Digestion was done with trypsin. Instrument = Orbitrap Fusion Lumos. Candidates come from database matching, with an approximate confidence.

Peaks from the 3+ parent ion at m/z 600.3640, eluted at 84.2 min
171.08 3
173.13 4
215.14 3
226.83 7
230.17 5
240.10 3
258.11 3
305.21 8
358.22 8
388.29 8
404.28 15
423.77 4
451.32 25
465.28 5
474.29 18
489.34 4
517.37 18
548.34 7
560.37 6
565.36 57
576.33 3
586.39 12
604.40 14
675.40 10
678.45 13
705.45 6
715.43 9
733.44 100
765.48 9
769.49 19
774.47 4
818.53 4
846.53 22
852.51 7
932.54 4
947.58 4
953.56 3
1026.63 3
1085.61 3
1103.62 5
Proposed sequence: (tmtpro)-VLSEITSSLNK(tmtpro)
Est. probability: 0.99
Error: +0.3 ppm
Share of listed intensity explained: 73%
Bond coverage: 10 of 10
Precursor neutral mass: 1798.070 Da
Residues the ladder does not order: none
Matched peaks:
mz,ion
451.32,y1+
565.36,y2+
678.45,y3+
765.48,y4+
852.51,y5+
953.56,y6+
404.28,b1+
517.37,b2+
604.40,b3+
733.44,b4+
846.53,b5+
947.58,b6+
548.34,y2-NH3+
586.39,b3-H2O+
715.43,b4-H2O+
1103.62,b8-H2O+
705.45,a4+
818.53,a5+
215.14,internal IT
305.21,intact tag